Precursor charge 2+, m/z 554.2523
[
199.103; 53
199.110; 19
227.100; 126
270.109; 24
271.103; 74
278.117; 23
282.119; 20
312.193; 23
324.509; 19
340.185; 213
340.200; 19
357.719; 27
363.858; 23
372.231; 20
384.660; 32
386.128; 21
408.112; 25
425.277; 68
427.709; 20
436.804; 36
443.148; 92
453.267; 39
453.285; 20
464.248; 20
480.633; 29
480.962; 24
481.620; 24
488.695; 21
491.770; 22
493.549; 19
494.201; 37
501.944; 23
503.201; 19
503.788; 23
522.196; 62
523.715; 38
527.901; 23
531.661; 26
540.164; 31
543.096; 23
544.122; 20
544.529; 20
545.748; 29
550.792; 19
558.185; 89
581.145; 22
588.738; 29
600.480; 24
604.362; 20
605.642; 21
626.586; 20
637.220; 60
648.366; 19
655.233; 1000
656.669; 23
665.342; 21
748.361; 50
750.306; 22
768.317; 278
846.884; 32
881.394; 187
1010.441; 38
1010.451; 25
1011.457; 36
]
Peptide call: PEILPDGDHD
Conf.: very high
Lower-ranked matches: -
Elemental formula: C47H70N12O19
Mass error: +1.8 ppm
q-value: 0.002
Neutral mass: 1106.490 Da
Labelled peaks:
[
199.103; 53 <?>
199.110; 19 <a2+>
227.100; 126 <b2+>
270.109; 24 <int PDG>
271.103; 74 <y2+>
278.117; 23 <?>
282.119; 20 <?>
312.193; 23 <a3+>
324.509; 19 <?>
340.185; 213 <b3+>
340.200; 19 <?>
357.719; 27 <?>
363.858; 23 <?>
372.231; 20 <?>
384.660; 32 <y7++>
386.128; 21 <y3+>
408.112; 25 <?>
425.277; 68 <?>
427.709; 20 <?>
436.804; 36 <?>
443.148; 92 <y4+>
453.267; 39 <b4+>
453.285; 20 <?>
464.248; 20 <?>
480.633; 29 <?>
480.962; 24 <?>
481.620; 24 <?>
488.695; 21 <?>
491.770; 22 <?>
493.549; 19 <?>
494.201; 37 <?>
501.944; 23 <?>
503.201; 19 <?>
503.788; 23 <?>
522.196; 62 <?>
523.715; 38 <?>
527.901; 23 <?>
531.661; 26 <?>
540.164; 31 <y5-H2O+>
543.096; 23 <?>
544.122; 20 <?>
544.529; 20 <?>
545.748; 29 <p-NH3++>
550.792; 19 <?>
558.185; 89 <y5+>
581.145; 22 <?>
588.738; 29 <?>
600.480; 24 <?>
604.362; 20 <?>
605.642; 21 <?>
626.586; 20 <?>
637.220; 60 <y6-H2O+>
648.366; 19 <?>
655.233; 1000 <y6+>
656.669; 23 <?>
665.342; 21 <b6+>
748.361; 50 <?>
750.306; 22 <y7-H2O+>
768.317; 278 <y7+>
846.884; 32 <?>
881.394; 187 <y8+>
1010.441; 38 <y9+>
1010.451; 25 <?>
1011.457; 36 <?>
]

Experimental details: Organism: Mus musculus. Sample preparation did not include digestion with a protease. Spectrometer: timsTOF HT.